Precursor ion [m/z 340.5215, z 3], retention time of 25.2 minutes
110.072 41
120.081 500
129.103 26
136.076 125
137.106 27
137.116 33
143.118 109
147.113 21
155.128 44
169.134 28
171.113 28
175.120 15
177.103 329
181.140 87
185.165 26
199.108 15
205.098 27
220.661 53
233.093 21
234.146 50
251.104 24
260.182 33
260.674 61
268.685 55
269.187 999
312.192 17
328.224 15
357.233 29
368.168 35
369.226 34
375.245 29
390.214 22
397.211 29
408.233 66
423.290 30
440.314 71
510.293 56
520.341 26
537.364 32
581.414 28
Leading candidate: GFYDPPR[Label:13C(6)]R[Label:13C(6)], 0.90
Chemical formula: C34[13C]12H66N14O12; Monoisotopic mass: 1018.5387 Da; Explained intensity: 75%; Bonds covered: 4 of 7; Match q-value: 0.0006; Taxon: Homo sapiens
Interpreted peaks:
110.072 41 none
120.081 500 immonium F
129.103 26 none
136.076 125 immonium Y
137.106 27 none
137.116 33 none
143.118 109 none
147.113 21 none
155.128 44 none
169.134 28 none
171.113 28 none
175.120 15 none
177.103 329 a2
181.140 87 y1
185.165 26 none
199.108 15 none
205.098 27 b2
220.661 53 y3++
233.093 21 none
234.146 50 none
251.104 24 none
260.182 33 internal-PR[Label:13C(6)]
260.674 61 y4-NH3++
268.685 55 none
269.187 999 y4++
312.192 17 none
328.224 15 none
357.233 29 internal-PPR[Label:13C(6)]
368.168 35 none
369.226 34 none
375.245 29 none
390.214 22 none
397.211 29 none
408.233 66 y6++
423.290 30 y3-NH3
440.314 71 y3
510.293 56 none
520.341 26 y4-NH3
537.364 32 y4
581.414 28 none

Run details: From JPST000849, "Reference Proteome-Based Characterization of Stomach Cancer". Material from Homo sapiens was analysed. Recorded for this sample: strain: SNU-16; material: cells; health: stomach cancer; fraction: fraction 6. The digest was prepared with trypsin. The fragmentation method was HCD, and the measurements were made on Q Exactive.